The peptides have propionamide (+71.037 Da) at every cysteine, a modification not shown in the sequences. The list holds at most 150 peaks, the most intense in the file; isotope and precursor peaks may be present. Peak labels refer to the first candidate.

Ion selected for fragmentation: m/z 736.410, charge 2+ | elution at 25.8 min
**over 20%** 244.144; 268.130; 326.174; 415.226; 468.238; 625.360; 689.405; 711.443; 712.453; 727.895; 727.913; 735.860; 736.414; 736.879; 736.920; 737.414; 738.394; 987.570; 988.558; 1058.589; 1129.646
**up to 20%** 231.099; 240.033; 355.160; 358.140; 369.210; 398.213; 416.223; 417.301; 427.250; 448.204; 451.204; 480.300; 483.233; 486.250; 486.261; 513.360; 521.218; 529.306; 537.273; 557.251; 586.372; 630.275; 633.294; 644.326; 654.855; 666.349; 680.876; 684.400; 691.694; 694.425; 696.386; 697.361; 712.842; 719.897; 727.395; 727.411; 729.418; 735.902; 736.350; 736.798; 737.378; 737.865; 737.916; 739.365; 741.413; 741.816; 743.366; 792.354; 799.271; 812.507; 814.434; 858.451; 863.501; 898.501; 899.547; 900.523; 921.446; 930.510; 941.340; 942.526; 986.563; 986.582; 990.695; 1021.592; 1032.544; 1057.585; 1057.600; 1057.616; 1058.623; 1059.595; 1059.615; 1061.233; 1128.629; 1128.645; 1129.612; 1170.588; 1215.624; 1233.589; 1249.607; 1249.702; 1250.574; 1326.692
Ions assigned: 513.360 -> y4, 711.443 -> y6 +PT, 812.507 -> y7 +T, 899.547 -> y8 +S, 986.563 -> y9 +S, 1057.600 -> y10 +A, 529.306 -> y10++, 1128.629 -> y11 +A, 231.099 -> b2 +ET, 415.226 -> b4 +IA, 486.261 -> b5 +A, 694.425 -> y6-NH3, 326.174 -> b3-H2O, 468.238 -> b5-H2O, 743.366 -> b8-H2O, 654.855 -> b13-NH3++, 727.411 -> parent-H2O++, 727.895 -> parent-NH3++, 736.414 -> parent++, 736.920 -> parent++ isotope
Assignment: ETIAASSTPTPIRK (prob. 99%)
Formula: C63H110N18O22 | Monoisotopic mass: 1470.8042 Da | Explained intensity: 28% | Cleavages seen: 8 of 13 | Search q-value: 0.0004 | Protein: Arf-GAP with GTPase, ANK repeat and PH domain-containing protein 3 (AGAP3, Q96P47) | Position in protein: 317-330 | Cleavage: one end was not made by the enzyme

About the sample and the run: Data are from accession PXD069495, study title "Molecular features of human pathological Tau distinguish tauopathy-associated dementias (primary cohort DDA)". Source species: Homo sapiens. Recorded for this sample: material: cerebral cortex; clinical group: Alzheimer disease; extract: sarkosyl-insoluble fraction. Digested with trypsin. Mass spectrometer: timsTOF Pro.